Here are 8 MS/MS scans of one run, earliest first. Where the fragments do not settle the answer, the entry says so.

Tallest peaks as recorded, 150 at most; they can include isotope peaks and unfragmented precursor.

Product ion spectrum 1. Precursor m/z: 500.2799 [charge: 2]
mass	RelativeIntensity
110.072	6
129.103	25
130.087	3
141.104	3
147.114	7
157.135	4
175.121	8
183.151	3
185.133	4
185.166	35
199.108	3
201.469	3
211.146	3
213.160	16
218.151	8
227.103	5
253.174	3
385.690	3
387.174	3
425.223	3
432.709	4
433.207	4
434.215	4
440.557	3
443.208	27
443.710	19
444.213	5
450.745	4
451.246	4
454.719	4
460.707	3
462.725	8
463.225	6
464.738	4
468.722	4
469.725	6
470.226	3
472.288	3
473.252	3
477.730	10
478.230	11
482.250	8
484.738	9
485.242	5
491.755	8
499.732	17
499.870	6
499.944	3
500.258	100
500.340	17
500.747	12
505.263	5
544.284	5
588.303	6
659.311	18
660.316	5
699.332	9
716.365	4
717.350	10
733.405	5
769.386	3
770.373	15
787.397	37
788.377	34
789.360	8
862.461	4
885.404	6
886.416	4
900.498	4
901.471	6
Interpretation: VLAQT[-18.0106]ASEAK
Certainty: 0.85
Alternative assignments: something else - 0.15
Theoretical neutral mass: 998.5397 Da | Precursor error: +5.6 ppm | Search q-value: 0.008 | Taxon: Acididesulfobacillus acetoxydans | Observed mass: 998.545 Da
Peak annotations: 787.40 y8, 185.17 a2, 129.10 y1-H2O, 213.16 b2, 770.37 y8-NH3, 699.33 y7-NH3, 218.15 y2, 147.11 y1, 588.30 y6, 505.26 y5, 451.25 y9^2 13C, 716.37 y7, 450.75 y9^2, 385.69 y8-NH3^2, 769.39 y8-H2O, 130.09 y1-NH3

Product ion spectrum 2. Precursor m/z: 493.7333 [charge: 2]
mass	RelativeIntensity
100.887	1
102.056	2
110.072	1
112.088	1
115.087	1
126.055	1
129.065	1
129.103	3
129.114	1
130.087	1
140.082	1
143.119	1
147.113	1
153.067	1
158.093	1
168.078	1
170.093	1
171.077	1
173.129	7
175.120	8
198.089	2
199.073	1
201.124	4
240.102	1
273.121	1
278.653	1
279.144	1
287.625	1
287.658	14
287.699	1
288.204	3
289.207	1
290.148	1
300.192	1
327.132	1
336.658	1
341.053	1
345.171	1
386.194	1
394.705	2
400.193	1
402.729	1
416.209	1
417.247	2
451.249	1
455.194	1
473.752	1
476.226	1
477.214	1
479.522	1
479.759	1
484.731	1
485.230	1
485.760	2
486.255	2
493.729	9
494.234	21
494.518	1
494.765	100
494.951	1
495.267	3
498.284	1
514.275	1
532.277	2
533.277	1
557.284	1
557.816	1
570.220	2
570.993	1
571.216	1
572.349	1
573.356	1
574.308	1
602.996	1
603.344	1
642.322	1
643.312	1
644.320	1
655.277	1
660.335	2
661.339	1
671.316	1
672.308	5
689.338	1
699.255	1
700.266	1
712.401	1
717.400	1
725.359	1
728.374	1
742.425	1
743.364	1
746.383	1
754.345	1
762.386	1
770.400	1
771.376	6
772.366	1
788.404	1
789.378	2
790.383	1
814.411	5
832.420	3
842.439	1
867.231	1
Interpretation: QSE[-18.0106]QDEIR
Certainty: 0.75
Alternative assignments: QS[-18.0106]EQDEIR - 0.15
Taxon: Acididesulfobacillus acetoxydans | Observed mass: 985.452 Da
Peak annotations (top candidate): 493.73 p^2, 175.12 y1, 771.38 y6, 288.20 y2, 532.28 y4, 417.25 y3, 198.09 b2-H2O, 570.22 b5, 102.06 immonium E, 660.34 y5, 699.26 b6, 643.31 y5-NH3, 112.09 immonium R-NH3, 533.28 y4 13C, 484.73 p-H2O^2, 754.35 y6-NH3, 386.19 y6^2, 327.13 b3, 158.09 y1-NH3, 455.19 b4, 199.07 b2-NH3, 485.23 p-H2O^2 13C, 642.32 y5-H2O, 129.11 immonium R, 644.32 y5-NH3 13C, 289.21 y2 13C, 661.34 y5 13C

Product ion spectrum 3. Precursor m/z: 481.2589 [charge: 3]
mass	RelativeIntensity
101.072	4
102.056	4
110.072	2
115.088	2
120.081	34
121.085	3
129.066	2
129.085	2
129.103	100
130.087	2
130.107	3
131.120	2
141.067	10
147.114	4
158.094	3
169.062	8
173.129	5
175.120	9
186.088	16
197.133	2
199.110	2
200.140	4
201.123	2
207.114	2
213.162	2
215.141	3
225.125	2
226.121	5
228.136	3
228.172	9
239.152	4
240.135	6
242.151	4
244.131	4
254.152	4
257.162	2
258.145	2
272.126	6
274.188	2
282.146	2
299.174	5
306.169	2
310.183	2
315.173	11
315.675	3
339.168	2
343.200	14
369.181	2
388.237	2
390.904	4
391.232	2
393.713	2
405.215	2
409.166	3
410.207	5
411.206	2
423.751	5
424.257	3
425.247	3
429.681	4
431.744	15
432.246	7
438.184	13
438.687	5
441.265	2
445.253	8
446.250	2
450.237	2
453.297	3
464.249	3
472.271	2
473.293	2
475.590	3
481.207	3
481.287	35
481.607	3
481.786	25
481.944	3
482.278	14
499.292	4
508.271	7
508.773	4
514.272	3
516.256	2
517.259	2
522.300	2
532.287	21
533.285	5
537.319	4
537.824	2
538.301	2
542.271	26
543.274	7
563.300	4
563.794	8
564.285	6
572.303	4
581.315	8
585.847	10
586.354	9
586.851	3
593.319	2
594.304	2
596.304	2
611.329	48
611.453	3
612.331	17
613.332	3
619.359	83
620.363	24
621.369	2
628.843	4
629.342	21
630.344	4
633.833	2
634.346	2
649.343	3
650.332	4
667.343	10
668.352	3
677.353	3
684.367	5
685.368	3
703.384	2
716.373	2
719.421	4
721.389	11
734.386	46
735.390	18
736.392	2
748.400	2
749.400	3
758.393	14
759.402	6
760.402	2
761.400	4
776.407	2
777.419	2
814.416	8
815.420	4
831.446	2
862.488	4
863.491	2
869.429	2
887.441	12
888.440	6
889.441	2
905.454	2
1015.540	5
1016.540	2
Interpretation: unassigned
Observed mass: 1440.755 Da

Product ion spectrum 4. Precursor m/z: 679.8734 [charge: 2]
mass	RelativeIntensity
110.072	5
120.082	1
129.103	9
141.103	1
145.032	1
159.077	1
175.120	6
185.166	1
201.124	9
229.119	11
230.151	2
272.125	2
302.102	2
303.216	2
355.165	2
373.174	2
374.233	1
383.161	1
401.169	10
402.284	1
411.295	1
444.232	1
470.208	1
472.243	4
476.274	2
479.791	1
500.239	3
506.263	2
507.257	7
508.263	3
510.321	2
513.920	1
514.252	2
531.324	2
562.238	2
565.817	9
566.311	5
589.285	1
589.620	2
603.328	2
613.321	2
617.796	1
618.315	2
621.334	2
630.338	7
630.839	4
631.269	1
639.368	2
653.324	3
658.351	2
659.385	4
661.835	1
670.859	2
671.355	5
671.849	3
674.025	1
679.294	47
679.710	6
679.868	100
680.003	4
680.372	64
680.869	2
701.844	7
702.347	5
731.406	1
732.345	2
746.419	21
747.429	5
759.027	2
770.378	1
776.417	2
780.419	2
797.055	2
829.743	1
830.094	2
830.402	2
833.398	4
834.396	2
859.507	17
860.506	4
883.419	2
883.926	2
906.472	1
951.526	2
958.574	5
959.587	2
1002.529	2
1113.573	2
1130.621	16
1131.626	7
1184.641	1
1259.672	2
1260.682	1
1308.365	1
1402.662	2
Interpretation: VEGDVISQEVRK
Certainty: 0.99
Alternative assignments: none
Theoretical neutral mass: 1357.7201 Da | Precursor error: +8.9 ppm | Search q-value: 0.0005 | Observed mass: 1357.732 Da | Specificity: one end was not made by the enzyme
Peak annotations: 679.87 p^2, 680.37 p^2 13C, 746.42 y6, 859.51 y7, 1130.62 y10, 229.12 b2, 401.17 b4, 565.82 y10^2, 201.12 a2, 129.10 y1-H2O, 1131.63 y10 13C, 630.34 y11^2, 958.57 y8, 747.43 y6 13C, 671.36 p-NH3^2, 860.51 y7 13C, 472.24 a5, 659.39 y5, 630.84 y11^2 13C, 500.24 b5, 680.87 p^2 13C2, 1259.67 y11, 531.32 y4, 670.86 p-H2O^2, 303.22 y2, 302.10 EGD internal, 373.17 a4, 272.13 GDV internal, 621.33 y11-H2O^2, 613.32 b6, 383.16 b4-H2O, 1260.68 y11 13C, 402.28 y3, 479.79 y8^2

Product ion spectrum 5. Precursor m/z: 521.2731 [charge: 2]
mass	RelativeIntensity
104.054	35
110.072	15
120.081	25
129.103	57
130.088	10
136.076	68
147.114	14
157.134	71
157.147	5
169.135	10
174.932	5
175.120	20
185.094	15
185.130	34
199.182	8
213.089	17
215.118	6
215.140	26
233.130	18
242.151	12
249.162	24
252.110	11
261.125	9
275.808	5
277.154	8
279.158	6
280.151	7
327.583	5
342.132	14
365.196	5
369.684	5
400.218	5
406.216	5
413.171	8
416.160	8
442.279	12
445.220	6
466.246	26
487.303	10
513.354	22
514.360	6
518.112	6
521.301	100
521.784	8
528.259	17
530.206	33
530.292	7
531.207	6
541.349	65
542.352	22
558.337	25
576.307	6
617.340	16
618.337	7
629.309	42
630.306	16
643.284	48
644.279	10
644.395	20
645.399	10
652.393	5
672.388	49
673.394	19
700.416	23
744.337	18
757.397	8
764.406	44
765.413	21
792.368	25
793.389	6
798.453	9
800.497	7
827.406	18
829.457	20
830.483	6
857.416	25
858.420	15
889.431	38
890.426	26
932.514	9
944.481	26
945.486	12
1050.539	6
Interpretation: PDEAAAAALGR
Certainty: 0.90
Alternative assignments: none
Theoretical neutral mass: 1040.5251 Da | Precursor error: +6.3 ppm | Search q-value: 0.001 | Taxon: Acididesulfobacillus acetoxydans | Observed mass: 1040.532 Da | Specificity: one end was not made by the enzyme
Peak annotations: 944.48 y10, 558.34 y6, 700.42 y8, 175.12 y1, 829.46 y9, 213.09 b2, 185.09 a2, 342.13 b3, 945.49 y10 13C, 487.30 y5, 413.17 b4, 215.12 y2-NH3

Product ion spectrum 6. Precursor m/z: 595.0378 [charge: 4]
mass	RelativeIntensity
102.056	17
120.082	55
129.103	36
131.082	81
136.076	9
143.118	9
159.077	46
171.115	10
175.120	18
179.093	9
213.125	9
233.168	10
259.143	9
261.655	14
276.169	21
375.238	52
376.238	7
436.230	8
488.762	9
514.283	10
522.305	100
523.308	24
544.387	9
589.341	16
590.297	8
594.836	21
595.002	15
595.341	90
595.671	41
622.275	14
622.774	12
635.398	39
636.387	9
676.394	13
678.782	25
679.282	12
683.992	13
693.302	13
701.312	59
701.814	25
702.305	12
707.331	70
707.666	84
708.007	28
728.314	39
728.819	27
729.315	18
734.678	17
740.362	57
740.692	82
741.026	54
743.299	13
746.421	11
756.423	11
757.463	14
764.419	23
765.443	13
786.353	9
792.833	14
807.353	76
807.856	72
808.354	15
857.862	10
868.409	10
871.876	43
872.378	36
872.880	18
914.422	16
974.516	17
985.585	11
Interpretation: SAVANAEHNLELNPDELFVTR with a calcium ion in place of two protons (+37.947 Da); the site is not settled
Certainty: 0.40
Alternative assignments: something else - 0.60
Observed mass: 2376.122 Da
Peak annotations: 522.31 y4, 707.67 y18^3 13C, 740.69 y19^3 13C, 131.08 a2, 807.35 b15^2, 807.86 b15^2 13C, 707.33 y18^3, 701.31 b13^2, 740.36 y19^3, 120.08 immonium F, 741.03 y19^3 13C2, 375.24 y3, 159.08 b2, 871.88 b16^2, 635.40 y5, 872.38 b16^2 13C, 708.01 y18^3 13C2, 701.81 b13^2 13C, 523.31 y4 13C, 276.17 y2, 872.88 b16^2 13C2, 175.12 y1, 102.06 immonium E, 808.35 b15^2 13C2, 261.66 y4^2, 746.42 y6-H2O, 171.12 AV internal, 259.14 y2-NH3, 143.12 AV-CO internal, 488.76 y8^2, 376.24 y3 13C

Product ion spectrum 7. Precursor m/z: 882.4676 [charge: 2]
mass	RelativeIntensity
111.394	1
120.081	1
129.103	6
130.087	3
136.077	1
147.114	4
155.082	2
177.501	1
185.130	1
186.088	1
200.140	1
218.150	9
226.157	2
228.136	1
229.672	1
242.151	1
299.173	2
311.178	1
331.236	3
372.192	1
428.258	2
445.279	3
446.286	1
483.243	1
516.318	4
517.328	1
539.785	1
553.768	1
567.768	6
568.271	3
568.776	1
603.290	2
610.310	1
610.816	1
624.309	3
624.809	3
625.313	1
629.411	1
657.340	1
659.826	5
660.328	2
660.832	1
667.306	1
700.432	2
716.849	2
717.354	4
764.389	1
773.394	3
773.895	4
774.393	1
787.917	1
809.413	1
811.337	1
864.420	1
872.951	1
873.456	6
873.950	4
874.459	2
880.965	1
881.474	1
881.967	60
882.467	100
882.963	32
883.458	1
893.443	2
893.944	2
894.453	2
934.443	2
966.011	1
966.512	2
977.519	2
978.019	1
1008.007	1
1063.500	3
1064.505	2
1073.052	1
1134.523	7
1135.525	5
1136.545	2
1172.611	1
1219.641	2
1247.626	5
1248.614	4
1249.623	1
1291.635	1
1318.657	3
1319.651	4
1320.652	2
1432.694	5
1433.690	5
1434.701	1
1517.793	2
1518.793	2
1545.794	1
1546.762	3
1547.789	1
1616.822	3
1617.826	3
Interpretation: GPVYMRTEEAIANLAK with an M+1 precursor
Certainty: 0.99
Alternative assignments: none
Theoretical neutral mass: 1761.9084 Da | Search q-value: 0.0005 | Taxon: Acididesulfobacillus acetoxydans | Observed mass: 1762.921 Da (M+1 peak)
Peak annotations: 882.47 p^2 13C, 881.97 p^2, 882.96 p^2 13C2, 218.15 y2, 1134.52 b10, 129.10 y1-H2O, 567.77 b10^2, 873.46 p-NH3^2, 1432.69 b13, 659.83 b12^2, 1433.69 b13 13C, 1247.63 b11, 1135.53 b10 13C, 1319.65 b12 13C, 873.95 p-NH3^2 13C, 516.32 y5, 147.11 y1, 717.35 b13^2 13C, 773.90 b14^2 13C, 445.28 y4, 130.09 y1-NH3, 1617.83 b15 13C, 568.27 b10^2 13C, 1063.50 b9, 624.81 b11^2 13C, 773.39 b14^2, 1318.66 b12, 624.31 b11^2, 331.24 y3, 1616.82 b15, 1518.79 a14 13C, 716.85 b13^2, 660.33 b12^2 13C, 1517.79 a14, 299.17 IAN internal, 934.44 b8, 428.26 y4-NH3, 155.08 b2, 1064.51 b9 13C, 874.46 p-NH3^2 13C2, 1320.65 b12 13C2, 700.43 y7, 226.16 a3, 186.09 AN internal, 1434.70 b13 13C2, 1545.79 b14, 883.46 p^2 13C3, 200.14 y2-H2O, 568.78 b10^2 13C2, 872.95 p-H2O^2, 185.13 AI internal, 228.14 NL internal, 660.83 b12^2 13C2, 625.31 b11^2 13C2, 136.08 immonium Y, 764.39 b14-H2O^2, 774.39 b14^2 13C2, 629.41 y6, 446.29 y4 13C

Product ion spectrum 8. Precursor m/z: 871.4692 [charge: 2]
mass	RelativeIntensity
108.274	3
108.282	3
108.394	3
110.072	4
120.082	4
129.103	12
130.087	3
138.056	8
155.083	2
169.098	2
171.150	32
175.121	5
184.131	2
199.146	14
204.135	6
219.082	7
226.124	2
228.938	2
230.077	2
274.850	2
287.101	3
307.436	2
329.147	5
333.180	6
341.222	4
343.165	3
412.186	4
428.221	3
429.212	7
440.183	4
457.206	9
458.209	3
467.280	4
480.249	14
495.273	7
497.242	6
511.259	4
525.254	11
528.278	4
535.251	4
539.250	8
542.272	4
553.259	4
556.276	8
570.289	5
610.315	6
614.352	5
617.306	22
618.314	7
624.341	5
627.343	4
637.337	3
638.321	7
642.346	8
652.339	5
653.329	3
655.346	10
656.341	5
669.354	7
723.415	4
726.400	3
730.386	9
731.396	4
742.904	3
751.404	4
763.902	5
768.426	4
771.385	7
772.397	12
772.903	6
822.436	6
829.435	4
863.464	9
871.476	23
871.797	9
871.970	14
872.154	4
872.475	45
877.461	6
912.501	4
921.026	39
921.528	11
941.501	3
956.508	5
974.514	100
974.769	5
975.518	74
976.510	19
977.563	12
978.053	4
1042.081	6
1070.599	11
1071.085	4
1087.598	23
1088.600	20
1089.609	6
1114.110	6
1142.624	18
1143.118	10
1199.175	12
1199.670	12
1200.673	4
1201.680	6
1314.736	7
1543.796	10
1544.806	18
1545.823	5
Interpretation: VVGGDNLLPFLHFEGK
Certainty: 0.99
Alternative assignments: none
Theoretical neutral mass: 1740.9199 Da | Precursor error: +2.3 ppm | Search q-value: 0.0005 | Taxon: Acididesulfobacillus acetoxydans | Observed mass: 1740.924 Da | Specificity: one end was not made by the enzyme
Peak annotations: 974.51 y8, 975.52 y8 13C, 171.15 a2, 871.48 p^2, 1087.60 y9, 617.31 y5, 1088.60 y9 13C, 1544.81 y14 13C, 199.15 b2, 480.25 y4, 871.97 p^2 13C, 772.40 y14^2, 129.10 y1-H2O, 1543.80 y14, 655.35 b7, 730.39 y6, 642.35 PFLHF internal, 638.32 b7-NH3, 495.27 PFLH internal, 771.39 PFLHFE internal, 1314.74 y11, 618.31 y5 13C, 204.14 y2, 333.18 y3, 1089.61 y9 13C2, 772.90 y14^2 13C, 877.46 y7, 956.51 y8-H2O, 763.90 y14-NH3^2, 329.15 VGGD internal, 768.43 b8, 110.07 immonium H, 120.08 immonium F, 341.22 NLL internal, 751.40 b8-NH3, 637.34 b7-H2O, 287.10 GDN internal, 428.22 b5, 343.17 DNL internal, 130.09 y1-NH3, 230.08 DN internal

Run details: The sample is from Acididesulfobacillus acetoxydans. The enzyme used for digestion was trypsin. Note that the data were acquired on Orbitrap Exploris 480 with HCD fragmentation.